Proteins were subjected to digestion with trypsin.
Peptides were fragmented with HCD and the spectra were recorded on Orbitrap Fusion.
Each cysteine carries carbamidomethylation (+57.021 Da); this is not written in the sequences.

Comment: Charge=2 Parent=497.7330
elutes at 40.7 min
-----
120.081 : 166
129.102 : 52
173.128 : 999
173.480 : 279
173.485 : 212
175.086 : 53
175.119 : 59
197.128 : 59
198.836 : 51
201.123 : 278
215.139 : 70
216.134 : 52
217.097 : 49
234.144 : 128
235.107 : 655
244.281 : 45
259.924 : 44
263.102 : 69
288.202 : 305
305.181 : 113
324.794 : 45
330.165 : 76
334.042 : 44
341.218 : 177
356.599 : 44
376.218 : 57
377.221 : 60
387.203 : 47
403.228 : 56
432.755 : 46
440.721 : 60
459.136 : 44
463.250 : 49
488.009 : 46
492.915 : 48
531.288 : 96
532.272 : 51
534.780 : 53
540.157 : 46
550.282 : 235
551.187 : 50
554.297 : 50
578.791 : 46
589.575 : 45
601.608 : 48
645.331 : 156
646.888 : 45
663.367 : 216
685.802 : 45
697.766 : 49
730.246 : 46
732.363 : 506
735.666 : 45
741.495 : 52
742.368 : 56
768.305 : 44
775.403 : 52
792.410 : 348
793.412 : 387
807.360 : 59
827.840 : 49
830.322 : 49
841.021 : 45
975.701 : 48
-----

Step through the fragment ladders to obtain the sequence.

The precursor at m/z 497.7330 with charge 2+ has a neutral mass of 993.451 Da.

y series, read from the C-terminus, beginning at water plus a proton (19.018):
y1 175.119: +156.101 = R
y2 288.202: +113.083 = L/I
y3 403.228: +115.026 = D
y4 531.288: +128.060 = Q
y5 645.331: +114.043 = N
y6 732.363: +87.032 = S
MH+ - last y ion: 262.10 = a mass that would fit D + F, or M + M

Partial sequence: [262.10]SNQDLR. Each L may be isoleucine.

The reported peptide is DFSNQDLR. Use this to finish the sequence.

The gap of 262.10 is DF, calculated 262.095.
The whole peptide comes to 993.452 Da, against 993.451 measured.

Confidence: 99%
Assignments: 120.08: imm F, 175.12: y1, 235.11: a2, 263.10: b2, 288.20: y2, 403.23: y3, 531.29: y4, 645.33: y5, 732.36: y6